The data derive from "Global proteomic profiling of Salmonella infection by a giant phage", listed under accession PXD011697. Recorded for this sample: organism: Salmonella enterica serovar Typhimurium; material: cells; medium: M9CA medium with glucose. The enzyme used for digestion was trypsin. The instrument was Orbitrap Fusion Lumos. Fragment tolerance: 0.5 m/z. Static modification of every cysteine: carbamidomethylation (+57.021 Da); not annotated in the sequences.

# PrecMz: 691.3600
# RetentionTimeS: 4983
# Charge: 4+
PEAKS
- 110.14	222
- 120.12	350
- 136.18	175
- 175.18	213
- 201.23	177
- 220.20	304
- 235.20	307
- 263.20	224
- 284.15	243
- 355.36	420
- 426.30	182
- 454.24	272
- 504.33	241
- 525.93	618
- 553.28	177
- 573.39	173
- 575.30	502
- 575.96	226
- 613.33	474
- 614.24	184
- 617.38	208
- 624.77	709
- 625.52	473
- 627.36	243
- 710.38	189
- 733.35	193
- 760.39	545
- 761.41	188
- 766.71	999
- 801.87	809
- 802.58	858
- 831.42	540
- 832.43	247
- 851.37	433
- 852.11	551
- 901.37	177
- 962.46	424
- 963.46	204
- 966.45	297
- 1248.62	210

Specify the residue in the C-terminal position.
That is histidine (H).

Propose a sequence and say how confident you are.
RAEIVAGSEHVVPADAVVMAFGFRPH [0.99]

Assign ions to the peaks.
mz,ion
613.33,y5
760.39,y6
831.42,y7
962.46,y8
617.38,y17³⁺
525.93,b10²⁺
575.30,b11²⁺
1248.62,b12
624.77,b12²⁺
766.71,b15²⁺
801.87,b16²⁺
851.37,b17²⁺
901.37,b18²⁺
966.45,b19²⁺
235.20,y2-H2O
110.14,imm H
120.12,imm F
614.24,y5 13C
761.41,y6 13C
832.43,y7 13C
963.46,y8 13C

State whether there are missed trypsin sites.
Yes, 1; the enzyme did not cut after R1.

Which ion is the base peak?
The peak at m/z 766.71 comes from b15²⁺, that is, the first 15 residues (RAEIVAGSEHVVPAD), charge 2+.